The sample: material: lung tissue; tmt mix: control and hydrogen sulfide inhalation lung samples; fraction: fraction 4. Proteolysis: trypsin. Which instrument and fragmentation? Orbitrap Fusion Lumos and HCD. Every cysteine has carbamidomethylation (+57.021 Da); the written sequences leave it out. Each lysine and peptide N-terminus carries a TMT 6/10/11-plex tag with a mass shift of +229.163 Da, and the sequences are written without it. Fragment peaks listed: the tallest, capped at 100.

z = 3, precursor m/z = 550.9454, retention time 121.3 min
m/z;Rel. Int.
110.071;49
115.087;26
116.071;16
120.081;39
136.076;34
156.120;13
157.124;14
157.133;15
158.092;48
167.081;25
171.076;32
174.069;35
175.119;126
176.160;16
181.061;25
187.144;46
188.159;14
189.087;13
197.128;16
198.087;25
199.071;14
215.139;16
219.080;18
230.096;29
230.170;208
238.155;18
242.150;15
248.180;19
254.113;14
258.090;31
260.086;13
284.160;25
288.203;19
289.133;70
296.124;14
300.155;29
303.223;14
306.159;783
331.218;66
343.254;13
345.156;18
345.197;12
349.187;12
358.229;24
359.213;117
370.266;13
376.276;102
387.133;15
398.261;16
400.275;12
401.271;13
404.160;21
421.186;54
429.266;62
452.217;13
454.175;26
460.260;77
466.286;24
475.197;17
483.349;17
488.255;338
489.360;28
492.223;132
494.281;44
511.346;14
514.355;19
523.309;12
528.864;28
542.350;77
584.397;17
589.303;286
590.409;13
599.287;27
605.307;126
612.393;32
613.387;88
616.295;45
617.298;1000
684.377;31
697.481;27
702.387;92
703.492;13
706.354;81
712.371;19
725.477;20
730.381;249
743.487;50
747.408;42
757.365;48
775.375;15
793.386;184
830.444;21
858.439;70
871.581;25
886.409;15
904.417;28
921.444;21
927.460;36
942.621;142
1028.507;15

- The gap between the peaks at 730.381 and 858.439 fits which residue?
  The interval measures 128.058 and matches glutamine (Q), residue mass 128.059.

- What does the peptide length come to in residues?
  The peptide has 12 residues.

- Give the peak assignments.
  y1 +R = 175.12; y2 +M = 306.16; y3 +D = 421.19; y4 +A = 492.22; y5 +L = 605.31; y6 +T = 706.35; y7 +S = 793.39; y8 +Q = 921.44; b1 +E = 359.21; b2 +E = 488.26; b3 +E = 617.30; b4 +L = 730.38; b5 +Q = 858.44; y1-NH3 = 158.09; y2-NH3 = 289.13; y3-NH3 = 404.16; y4-NH3 = 475.20; y7-H2O = 775.38; y8-NH3 = 904.42; y8-H2O^2 = 452.22; b3-H2O = 599.29; b4-H2O = 712.37; b6-H2O = 927.46; b7-H2O = 1028.51; a1 = 331.22; a2 = 460.26; a3 = 589.30; a4 = 702.39; a5 = 830.44; int. ST-H2O = 171.08; int. TL-CO = 187.14; int. ST = 189.09; int. TL-H2O = 197.13; int. TL = 215.14; int. LQ = 242.15; int. LAD = 300.16; cleaved tag = 230.17

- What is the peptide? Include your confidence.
  EEELQSTLADMR [confident, 99%]

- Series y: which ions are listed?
  y1, y2, y3, y4, y5, y6, y7 and y8.

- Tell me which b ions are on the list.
  b1, b2, b3, b4 and b5.